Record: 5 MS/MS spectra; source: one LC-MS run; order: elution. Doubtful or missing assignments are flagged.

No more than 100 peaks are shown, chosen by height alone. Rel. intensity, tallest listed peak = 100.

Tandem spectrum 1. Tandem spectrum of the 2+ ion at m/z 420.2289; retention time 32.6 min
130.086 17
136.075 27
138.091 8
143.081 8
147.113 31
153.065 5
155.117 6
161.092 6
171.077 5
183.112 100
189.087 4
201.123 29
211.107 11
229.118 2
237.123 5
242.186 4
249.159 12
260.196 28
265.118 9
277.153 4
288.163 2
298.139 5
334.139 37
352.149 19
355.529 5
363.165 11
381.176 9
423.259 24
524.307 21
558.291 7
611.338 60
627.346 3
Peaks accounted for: 130.086 -> y_1-NH3; 136.075 -> Imm-Y; 147.113 -> y_1; 161.092 -> internal ST-CO; 171.077 -> internal ST-H2O; 189.087 -> internal ST; 201.123 -> a_2; 211.107 -> b_2-H2O; 229.118 -> b_2; 237.123 -> internal TY-CO; 242.186 -> y_2-H2O; 249.159 -> internal YI-CO; 260.196 -> y_2; 265.118 -> internal TY; 277.153 -> internal YI; 298.139 -> b_3-H2O; 334.139 -> internal STY-H2O; 352.149 -> internal STY; 423.259 -> y_3; 524.307 -> y_4; 611.338 -> y_5
Peptide: EVSTYIK
Estimated confidence: probable, 90%
Intensity explained: 69% | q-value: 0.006

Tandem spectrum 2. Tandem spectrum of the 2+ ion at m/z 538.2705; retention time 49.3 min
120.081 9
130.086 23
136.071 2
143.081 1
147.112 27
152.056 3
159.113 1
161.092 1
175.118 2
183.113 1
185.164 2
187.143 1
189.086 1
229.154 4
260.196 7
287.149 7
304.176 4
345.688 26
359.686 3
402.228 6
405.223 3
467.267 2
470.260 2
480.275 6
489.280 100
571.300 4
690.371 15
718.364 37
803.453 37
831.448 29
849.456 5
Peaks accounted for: 120.081 -> Imm-F; 130.086 -> y_1-NH3; 147.112 -> y_1; 260.196 -> y_2; 287.149 -> b_2-NH3; 304.176 -> b_2; 359.686 -> b_6-H3PO4²⁺; 405.223 -> b_3; 489.280 -> precursor-H3PO4²⁺; 571.300 -> b_5-H3PO4; 718.364 -> b_6-H3PO4; 831.448 -> b_7-H3PO4
Peptide: FRTPS[Phospho]FLK
Estimated confidence: probable, 85%
Competing matches: FRT[Phospho]PSFLK (unlikely, 5%)
The fragments leave the site open.
Intensity explained: 68% | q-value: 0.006

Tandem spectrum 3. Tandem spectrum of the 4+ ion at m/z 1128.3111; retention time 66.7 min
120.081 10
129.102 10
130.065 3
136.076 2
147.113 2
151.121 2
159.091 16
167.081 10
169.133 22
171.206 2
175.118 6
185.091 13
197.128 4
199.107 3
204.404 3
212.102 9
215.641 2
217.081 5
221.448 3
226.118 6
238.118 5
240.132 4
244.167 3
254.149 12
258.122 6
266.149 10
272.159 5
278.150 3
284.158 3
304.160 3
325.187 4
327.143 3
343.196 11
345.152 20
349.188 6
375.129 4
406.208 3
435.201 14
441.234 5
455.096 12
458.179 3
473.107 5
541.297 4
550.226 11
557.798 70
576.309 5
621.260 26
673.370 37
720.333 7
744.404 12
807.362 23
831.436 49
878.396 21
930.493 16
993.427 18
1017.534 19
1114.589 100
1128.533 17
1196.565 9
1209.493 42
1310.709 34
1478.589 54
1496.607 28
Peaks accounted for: nothing assigned
Peptide: not identified

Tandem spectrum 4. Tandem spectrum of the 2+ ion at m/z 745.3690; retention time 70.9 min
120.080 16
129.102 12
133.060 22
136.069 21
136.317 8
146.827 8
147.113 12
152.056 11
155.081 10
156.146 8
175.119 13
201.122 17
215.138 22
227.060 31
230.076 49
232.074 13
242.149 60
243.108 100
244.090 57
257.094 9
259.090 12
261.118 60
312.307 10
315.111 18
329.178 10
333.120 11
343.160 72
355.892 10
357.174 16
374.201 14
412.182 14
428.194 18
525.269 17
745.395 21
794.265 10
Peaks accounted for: nothing assigned
Peptide: no reliable match

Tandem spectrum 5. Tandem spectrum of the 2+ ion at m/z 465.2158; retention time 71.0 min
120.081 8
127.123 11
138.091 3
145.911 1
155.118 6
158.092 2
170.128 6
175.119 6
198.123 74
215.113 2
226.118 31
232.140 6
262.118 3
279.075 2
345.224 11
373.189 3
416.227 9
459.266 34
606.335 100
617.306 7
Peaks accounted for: nothing assigned
Peptide: no confident match

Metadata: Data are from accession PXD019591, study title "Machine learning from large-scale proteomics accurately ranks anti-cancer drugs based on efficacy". Organism: Homo sapiens. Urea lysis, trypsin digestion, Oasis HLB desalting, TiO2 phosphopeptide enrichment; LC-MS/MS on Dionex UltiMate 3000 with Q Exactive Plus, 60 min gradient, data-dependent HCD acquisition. The sample: material: cancer cell line. Digestion: trypsin. Instrument: Q Exactive Plus.